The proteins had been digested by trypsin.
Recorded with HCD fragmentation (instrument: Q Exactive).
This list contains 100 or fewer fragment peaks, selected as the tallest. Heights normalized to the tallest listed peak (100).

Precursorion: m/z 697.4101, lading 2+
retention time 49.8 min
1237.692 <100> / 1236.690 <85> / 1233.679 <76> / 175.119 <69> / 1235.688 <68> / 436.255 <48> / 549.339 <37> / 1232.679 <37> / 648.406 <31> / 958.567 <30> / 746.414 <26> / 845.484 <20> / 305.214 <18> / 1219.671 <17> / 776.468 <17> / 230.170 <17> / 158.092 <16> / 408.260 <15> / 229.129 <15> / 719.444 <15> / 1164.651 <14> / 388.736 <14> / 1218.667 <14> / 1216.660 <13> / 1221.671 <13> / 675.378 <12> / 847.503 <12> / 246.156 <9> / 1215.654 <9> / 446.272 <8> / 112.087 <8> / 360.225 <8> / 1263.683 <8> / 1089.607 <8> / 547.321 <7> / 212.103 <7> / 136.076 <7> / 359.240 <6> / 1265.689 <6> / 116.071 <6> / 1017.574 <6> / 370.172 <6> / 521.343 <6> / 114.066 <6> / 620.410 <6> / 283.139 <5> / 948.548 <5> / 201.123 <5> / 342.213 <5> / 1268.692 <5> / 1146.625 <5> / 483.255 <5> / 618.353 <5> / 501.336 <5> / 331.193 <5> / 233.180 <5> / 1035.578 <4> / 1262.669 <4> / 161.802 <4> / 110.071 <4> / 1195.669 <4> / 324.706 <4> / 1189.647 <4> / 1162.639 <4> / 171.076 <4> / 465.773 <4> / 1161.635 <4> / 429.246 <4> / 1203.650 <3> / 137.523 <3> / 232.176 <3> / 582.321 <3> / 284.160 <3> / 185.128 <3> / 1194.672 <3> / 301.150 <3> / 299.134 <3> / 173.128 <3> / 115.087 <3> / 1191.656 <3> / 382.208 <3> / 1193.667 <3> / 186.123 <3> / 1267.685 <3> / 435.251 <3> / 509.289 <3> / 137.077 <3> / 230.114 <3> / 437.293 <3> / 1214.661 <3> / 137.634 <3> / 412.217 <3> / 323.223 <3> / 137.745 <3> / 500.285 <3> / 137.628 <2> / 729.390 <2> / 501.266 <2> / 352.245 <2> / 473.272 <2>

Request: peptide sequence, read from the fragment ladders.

The precursor appears at m/z 697.4101 with charge 2+; its neutral mass is 1392.806 Da.

With water plus a proton (19.018) as the starting point, the y ladder from the C-terminus reads:
y1 175.119: +156.101 = R
y2 246.156: +71.037 = A
y3 359.240: +113.084 = L/I
y4 446.272: +87.032 = S
y5 547.321: +101.049 = T
y6 618.353: +71.032 = A
y7 675.378: +57.025 = G
y8 746.414: +71.036 = A
y9 845.484: +99.070 = V
y10 958.567: +113.083 = L/I
How far from the last y ion to MH+? 435.25 = M with the terminal +304.21

b series (read from the N-terminus; start 1.007, a proton):
b1 436.255: +435.248 = M with the terminal +304.21
b2 549.339: +113.084 = L/I
b3 648.406: +99.067 = V
b4 719.444: +71.038 = A
b5 776.468: +57.024 = G
b6 847.503: +71.035 = A
b7 948.548: +101.045 = T
b8 1035.578: +87.030 = S
Gap between the last b ion and the whole peptide (MH+, less water): 340.22 = a stretch that the mass alone does not identify

Match: [TMTpro]-MLVAGATSIAR, calculated mass 1392.808 Da. These steps cannot tell L from I.

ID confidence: 99%
Fragment ions: 175.119 [y1], 246.156 [y2], 359.240 [y3], 446.272 [y4], 547.321 [y5], 618.353 [y6], 675.378 [y7], 746.414 [y8], 845.484 [y9], 958.567 [y10], 436.255 [b1], 549.339 [b2], 648.406 [b3], 719.444 [b4], 776.468 [b5], 847.503 [b6], 948.548 [b7], 1035.578 [b8], 158.092 [y1-NH3], 229.129 [y2-NH3], 342.213 [y3-NH3], 429.246 [y4-NH3], 729.390 [y8-NH3], 1017.574 [b8-H2O], 408.260 [a1], 521.343 [a2], 620.410 [a3], 212.103 [int GAT-H2O], 230.114 [int GAT], 301.150 [int AGAT], 112.087 [immonium R-NH3], 305.214 [tag ion]